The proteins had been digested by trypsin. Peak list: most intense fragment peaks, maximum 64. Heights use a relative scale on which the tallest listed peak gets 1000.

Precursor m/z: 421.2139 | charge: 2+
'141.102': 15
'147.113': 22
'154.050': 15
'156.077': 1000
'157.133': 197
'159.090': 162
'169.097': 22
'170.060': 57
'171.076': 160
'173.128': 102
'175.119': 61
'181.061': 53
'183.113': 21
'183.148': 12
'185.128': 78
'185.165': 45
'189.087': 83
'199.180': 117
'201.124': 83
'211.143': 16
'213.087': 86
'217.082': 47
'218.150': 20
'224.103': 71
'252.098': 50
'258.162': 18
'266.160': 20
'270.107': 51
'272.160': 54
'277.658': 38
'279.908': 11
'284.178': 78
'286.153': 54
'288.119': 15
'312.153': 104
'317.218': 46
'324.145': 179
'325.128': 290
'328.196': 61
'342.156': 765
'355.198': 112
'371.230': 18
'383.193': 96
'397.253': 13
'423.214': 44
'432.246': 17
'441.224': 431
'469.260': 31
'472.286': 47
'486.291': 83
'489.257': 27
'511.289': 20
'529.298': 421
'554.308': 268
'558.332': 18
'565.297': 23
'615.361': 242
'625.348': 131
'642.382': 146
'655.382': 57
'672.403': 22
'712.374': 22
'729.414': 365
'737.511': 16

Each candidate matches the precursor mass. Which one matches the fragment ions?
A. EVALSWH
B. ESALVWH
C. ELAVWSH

It is B, ESALVWH.

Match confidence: confident, 99%
Assigned peaks:
  156.08 y1
  342.16 y2
  441.22 y3
  554.31 y4
  277.66 y4++
  625.35 y5
  712.37 y6
  217.08 b2
  288.12 b3
  324.15 y2-H2O
  423.21 y3-H2O
  270.11 b3-H2O
  383.19 b4-H2O
  189.09 a2
  157.13 int. AL-CO
  185.13 int. AL
  258.16 int. VW-CO
  272.16 int. SAL
  286.15 int. VW
  371.23 int. SALV
  159.09 immonium W